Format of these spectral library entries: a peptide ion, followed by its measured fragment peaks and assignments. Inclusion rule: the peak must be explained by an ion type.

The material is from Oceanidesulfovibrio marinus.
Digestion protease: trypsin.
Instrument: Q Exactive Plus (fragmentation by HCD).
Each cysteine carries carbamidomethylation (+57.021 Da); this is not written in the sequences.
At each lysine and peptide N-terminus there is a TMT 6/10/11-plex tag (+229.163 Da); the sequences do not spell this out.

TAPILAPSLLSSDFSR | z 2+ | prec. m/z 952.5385
1573.860=0.104 [y15]
1502.821=0.392 [y14]
1495.858=0.053 [b13]
1292.682=0.094 [y12]
1179.600=0.144 [y11]
1108.562=0.305 [y10]
943.534=0.156 [parent-18^2]
796.512=0.336 [b6]
725.475=0.250 [b5]
698.308=0.039 [y6]
697.478=0.042 [a5]
612.391=0.225 [b4]
584.396=0.068 [a4]
499.309=0.034 [b3]
409.219=0.397 [y3]
402.254=1.000 [b2]
395.265=0.028 [internal-APIL]
384.244=0.084 [b2-18]
374.259=0.191 [a2]
331.217=0.466 [b1]
303.222=0.094 [a1]
262.150=0.025 [y2]
230.170=0.353 [whole tag]
211.144=0.053 [internal-PI]
183.149=0.054 [internal-PI-28]
175.119=0.235 [y1]
158.092=0.030 [y1-17]
120.081=0.048 [immonium F]
112.087=0.025 [immonium R-17]
Chance of being right: 99%

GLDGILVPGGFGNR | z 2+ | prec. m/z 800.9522
1201.639=0.116 [y12]
1086.604=0.655 [y11]
916.499=0.195 [y9]
897.560=0.547 [b7]
803.414=0.117 [y8]
798.493=0.452 [b6]
791.954=0.192 [parent-18^2]
704.347=0.663 [y7]
687.324=0.219 [y7-17]
685.410=0.322 [b5]
657.412=0.131 [a5]
572.323=0.162 [b4]
515.302=1.000 [b3]
400.275=0.163 [b2]
372.280=0.128 [a2]
287.191=0.162 [b1]
230.170=0.632 [whole tag]
175.119=0.776 [y1]
158.092=0.084 [y1-17]
120.081=0.127 [immonium F]
112.087=0.100 [immonium R-17]
Chance of being right: 99%

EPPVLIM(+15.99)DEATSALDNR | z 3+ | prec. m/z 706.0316
1238.524=0.074 [y11]
1174.525=0.074 [y11-64]
1091.494=0.225 [y10]
976.467=0.116 [y9]
878.557=0.279 [b6]
847.425=0.296 [y8]
776.388=0.368 [y7]
765.470=1.000 [b5]
737.476=0.074 [a5]
675.341=0.236 [y6]
652.386=0.670 [b4]
624.390=0.082 [a4]
588.310=0.143 [y5]
517.271=0.132 [y4]
463.148=0.059 [internal-M(+15.99)DEA]
456.264=0.091 [b2]
407.264=0.077 [internal-PPVL]
404.188=0.125 [y3]
392.111=0.134 [internal-M(+15.99)DE]
376.153=0.146 [internal-IM(+15.99)D]
359.212=0.252 [b1]
316.113=0.056 [internal-DEA]
289.161=0.546 [y2]
272.135=0.063 [y2-17]
263.069=0.257 [internal-M(+15.99)D]
261.126=0.067 [internal-IM(+15.99)]
245.076=0.080 [internal-DE]
230.170=0.332 [whole tag]
175.119=0.372 [y1]
102.055=0.078 [immonium E]
Chance of being right: 99%